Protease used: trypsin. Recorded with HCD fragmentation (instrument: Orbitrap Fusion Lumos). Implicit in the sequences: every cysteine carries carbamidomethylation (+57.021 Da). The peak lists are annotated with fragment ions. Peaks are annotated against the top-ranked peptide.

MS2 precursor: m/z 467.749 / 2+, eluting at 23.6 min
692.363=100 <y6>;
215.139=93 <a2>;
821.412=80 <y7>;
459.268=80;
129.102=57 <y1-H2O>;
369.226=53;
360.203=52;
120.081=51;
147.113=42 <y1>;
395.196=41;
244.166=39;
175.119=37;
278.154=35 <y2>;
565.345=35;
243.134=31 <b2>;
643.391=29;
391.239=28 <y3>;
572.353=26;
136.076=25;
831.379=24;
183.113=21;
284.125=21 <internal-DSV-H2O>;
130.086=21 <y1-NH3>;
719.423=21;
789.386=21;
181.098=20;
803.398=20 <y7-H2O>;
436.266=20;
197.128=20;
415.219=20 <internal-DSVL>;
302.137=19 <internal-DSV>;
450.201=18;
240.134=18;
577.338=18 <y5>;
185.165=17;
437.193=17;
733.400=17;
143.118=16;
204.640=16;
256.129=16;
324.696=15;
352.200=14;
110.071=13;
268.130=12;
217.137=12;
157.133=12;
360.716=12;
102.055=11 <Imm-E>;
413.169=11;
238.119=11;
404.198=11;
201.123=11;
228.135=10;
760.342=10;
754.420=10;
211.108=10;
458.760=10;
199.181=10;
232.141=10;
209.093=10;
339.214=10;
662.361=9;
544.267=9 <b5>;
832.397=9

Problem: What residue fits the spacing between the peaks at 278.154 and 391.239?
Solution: Peak-to-peak difference 113.085; matches leucine or isoleucine (L/I), residue mass 113.084.

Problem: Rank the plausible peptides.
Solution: LEDSVLMK
Confidence: almost certain

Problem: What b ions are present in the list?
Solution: b2 and b5.